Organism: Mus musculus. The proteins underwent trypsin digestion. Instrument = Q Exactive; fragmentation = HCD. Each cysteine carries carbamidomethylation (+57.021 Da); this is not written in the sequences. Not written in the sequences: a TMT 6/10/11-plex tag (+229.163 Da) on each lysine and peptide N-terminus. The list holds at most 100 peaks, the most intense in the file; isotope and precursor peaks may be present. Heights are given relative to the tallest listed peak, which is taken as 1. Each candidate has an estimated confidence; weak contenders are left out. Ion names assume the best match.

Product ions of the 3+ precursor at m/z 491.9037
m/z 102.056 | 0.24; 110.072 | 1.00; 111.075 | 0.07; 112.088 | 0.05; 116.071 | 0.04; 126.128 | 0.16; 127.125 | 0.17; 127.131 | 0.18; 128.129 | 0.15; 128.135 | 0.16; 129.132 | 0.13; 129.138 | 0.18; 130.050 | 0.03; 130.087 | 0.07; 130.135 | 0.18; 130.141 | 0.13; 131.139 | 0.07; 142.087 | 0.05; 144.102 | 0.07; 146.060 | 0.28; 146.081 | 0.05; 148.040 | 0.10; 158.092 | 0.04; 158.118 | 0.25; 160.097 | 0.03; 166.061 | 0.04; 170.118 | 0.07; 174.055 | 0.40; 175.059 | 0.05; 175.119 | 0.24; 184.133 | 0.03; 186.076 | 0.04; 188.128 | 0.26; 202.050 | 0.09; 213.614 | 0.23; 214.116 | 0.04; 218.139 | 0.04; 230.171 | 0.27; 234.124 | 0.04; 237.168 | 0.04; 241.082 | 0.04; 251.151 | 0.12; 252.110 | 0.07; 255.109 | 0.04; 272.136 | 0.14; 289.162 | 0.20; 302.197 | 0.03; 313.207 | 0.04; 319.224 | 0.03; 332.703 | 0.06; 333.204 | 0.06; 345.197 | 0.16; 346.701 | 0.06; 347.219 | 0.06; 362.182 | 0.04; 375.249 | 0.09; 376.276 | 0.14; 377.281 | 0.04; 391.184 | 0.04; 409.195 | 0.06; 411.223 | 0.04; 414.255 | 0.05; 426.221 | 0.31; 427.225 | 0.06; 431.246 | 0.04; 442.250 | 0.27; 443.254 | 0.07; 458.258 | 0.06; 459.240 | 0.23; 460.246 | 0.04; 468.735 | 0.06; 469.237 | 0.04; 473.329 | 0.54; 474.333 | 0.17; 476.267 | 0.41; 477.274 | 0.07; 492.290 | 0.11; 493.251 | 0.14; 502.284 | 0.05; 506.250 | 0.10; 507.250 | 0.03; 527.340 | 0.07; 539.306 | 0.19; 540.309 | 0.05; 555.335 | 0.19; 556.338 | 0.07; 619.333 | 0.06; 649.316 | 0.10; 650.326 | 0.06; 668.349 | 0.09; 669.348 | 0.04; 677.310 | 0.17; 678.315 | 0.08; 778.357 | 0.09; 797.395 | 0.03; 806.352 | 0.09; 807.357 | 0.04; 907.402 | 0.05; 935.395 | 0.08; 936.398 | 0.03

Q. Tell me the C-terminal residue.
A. It is arginine (R).

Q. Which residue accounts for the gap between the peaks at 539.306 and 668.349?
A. Delta = 129.043; match: glutamate (E) (residue mass 129.043).

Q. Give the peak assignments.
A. y1+ at 175.119; y2+ at 289.162; y3+ at 426.221; y3++ at 213.614; y4+ at 539.306; y5+ at 668.349; y6+ at 797.395; b1+ at 345.197; b2+ at 459.240; b3+ at 677.310; b4+ at 806.352; b5+ at 935.395; y1-NH3+ at 158.092; y2-NH3+ at 272.136; y3-NH3+ at 409.195; a2+ at 431.246; a3+ at 649.316; a4+ at 778.357; a5+ at 907.402; imm. E at 102.056; imm. H at 110.072; imm. R-NH3 at 112.088; cleaved tag at 230.171; reporter at 126.128; reporter at 127.125; reporter at 127.131; reporter at 128.129; reporter at 128.135; reporter at 129.132; reporter at 129.138; reporter at 130.135; reporter at 130.141; reporter at 131.139; imm. H isotope at 111.075; y3++ isotope at 214.116; y3+ isotope at 427.225; b2+ isotope at 460.246; y4+ isotope at 540.309; y5+ isotope at 669.348; b3+ isotope at 678.315; b4+ isotope at 807.357; b5+ isotope at 936.398

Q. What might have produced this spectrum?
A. DNW[+31.9898]EELHNR
Posterior probability: 90%

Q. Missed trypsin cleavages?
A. No missed cleavages.

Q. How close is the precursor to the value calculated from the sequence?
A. A theoretical m/z of 491.9022 puts the error at +3.1 ppm.